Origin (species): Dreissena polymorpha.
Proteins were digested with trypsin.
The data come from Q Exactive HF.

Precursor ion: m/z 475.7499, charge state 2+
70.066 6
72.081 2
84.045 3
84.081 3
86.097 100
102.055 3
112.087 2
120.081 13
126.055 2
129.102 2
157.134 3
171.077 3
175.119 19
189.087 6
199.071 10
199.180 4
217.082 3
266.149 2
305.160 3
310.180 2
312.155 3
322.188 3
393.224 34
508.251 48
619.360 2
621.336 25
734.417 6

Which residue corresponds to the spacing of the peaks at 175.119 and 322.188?
They sit 147.069 apart, and that matches phenylalanine (F) (residue mass 147.068).

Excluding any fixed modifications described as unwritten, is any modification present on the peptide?
No, none to report.

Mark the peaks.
{"y1": 175.119, "y2": 322.188, "y3": 393.224, "y4": 508.251, "y5": 621.336, "y6": 734.417, "b2": 217.082, "y2-NH3": 305.160, "b2-H2O": 199.071, "b3-H2O": 312.155, "a1": 102.055, "a2": 189.087, "E-H2O immonium": 84.045, "L/I immonium": 86.097, "R-NH3 immonium": 112.087, "F immonium": 120.081}

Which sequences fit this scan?
ESLLDAFR
ID confidence: firm
Other possibilities: none

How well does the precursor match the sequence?
theoretical_mz=475.7507; error=-1.7 ppm.

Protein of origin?
EF-hand domain-containing protein (DPMN_095713, A0A9D4L7Y8), residues 84 to 91.

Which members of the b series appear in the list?
b2.